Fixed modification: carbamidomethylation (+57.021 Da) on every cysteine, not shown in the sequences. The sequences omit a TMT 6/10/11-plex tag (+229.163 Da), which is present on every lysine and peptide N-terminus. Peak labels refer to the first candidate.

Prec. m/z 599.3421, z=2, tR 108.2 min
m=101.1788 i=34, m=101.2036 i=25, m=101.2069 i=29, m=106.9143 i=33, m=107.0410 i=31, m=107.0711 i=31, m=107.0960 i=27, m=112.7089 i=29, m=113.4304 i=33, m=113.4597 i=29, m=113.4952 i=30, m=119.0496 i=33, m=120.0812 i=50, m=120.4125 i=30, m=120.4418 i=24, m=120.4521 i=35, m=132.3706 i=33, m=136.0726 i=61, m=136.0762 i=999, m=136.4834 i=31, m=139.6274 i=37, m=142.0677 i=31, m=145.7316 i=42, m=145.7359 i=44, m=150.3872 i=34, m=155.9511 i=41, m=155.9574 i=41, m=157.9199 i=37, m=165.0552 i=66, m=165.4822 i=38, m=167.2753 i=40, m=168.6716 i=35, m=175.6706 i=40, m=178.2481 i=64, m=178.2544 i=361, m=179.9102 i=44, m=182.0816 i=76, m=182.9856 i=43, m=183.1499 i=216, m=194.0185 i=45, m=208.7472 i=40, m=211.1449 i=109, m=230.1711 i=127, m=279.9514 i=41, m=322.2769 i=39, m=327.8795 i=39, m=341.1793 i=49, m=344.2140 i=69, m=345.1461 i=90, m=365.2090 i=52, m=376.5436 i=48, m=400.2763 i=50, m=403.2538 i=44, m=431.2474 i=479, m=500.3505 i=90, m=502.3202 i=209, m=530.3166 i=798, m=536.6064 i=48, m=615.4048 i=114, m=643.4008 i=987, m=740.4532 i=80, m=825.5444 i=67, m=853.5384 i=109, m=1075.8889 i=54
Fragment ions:
* 182.08 = y1 +Y
* 345.15 = y2 +Y
* 344.21 = b1 +N
* 431.25 = b2 +S
* 530.32 = b3 +V
* 643.40 = b4 +I
* 740.45 = b5 +P
* 853.54 = b6 +I
* 403.25 = a2
* 502.32 = a3
* 615.40 = a4
* 825.54 = a6
* 183.15 = internal IP-CO
* 211.14 = internal IP
* 136.08 = imm(Y)
* 230.17 = intact tag
Shortlist:
1. NSVIPIYY - near certain, 99%
Elemental formula: C55[13C]4H89N10[15N]O15 | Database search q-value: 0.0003 | From protein: Transcriptional regulator, GntR family (Dhaf_2930, B8FYN0)

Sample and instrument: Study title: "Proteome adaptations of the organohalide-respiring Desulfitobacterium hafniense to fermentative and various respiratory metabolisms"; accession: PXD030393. The biological material was derived from Desulfitobacterium hafniense DCB-2. Digestion of the proteins employed trypsin. Data were collected with HCD fragmentation on Orbitrap Fusion Lumos.